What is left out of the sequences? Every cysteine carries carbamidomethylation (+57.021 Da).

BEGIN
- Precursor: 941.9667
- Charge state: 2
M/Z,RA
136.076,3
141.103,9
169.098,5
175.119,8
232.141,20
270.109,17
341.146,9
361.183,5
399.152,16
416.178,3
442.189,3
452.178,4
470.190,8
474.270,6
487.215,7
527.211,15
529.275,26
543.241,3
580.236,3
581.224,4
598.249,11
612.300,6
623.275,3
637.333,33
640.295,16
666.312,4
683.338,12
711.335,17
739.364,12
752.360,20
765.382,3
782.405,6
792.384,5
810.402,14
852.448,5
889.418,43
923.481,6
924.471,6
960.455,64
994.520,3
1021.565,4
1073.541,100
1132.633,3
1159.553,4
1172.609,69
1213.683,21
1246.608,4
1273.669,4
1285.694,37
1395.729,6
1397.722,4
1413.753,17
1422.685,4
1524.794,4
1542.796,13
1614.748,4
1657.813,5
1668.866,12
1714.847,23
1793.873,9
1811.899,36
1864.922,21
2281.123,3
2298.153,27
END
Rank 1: APGDEQLVLAHDYLEGR
Estimated probability: 0.99
Molecular formula: C82H127N23O28 | Calculated mass: 1881.9221 Da | Precursor mass error: -1.7 ppm | Matched intensity: 78% | Bonds covered: 16 of 16
Assigned peaks:
- Y immonium, 136.076
- a_2, 141.103
- b_2, 169.098
- y_1, 175.119
- y_2, 232.141
- int PGD, 270.109
- b_4, 341.146
- y_3, 361.183
- int PGDE, 399.152
- b_5-18, 452.178
- b_5, 470.190
- y_4, 474.270
- int PGDEQ, 527.211
- b_6-18, 580.236
- b_6-17, 581.224
- b_6, 598.249
- y_5, 637.333
- int PGDEQL, 640.295
- a_7, 683.338
- b_7, 711.335
- y_6, 752.360
- a_8, 782.405
- b_8-18, 792.384
- b_8, 810.402
- y_7, 889.418
- b_9, 923.481
- y_8, 960.455
- b_10, 994.520
- y_9, 1073.541
- y_10, 1172.609
- b_12, 1246.608
- y_11, 1285.694
- y_12, 1413.753
- y_13-18, 1524.794
- y_13, 1542.796
- y_14, 1657.813
- y_15, 1714.847
- y_16-18, 1793.873
- y_16, 1811.899

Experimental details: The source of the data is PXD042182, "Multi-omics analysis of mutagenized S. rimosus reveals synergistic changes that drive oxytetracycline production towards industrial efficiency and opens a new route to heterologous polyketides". Organism of origin: Streptomyces rimosus subsp. rimosus. Sample conditions: material: cells. Cleavage enzyme: trypsin. Instrument of acquisition: Q Exactive HF. Where isotope peaks gave a fragment's charge, it was converted to its singly charged m/z.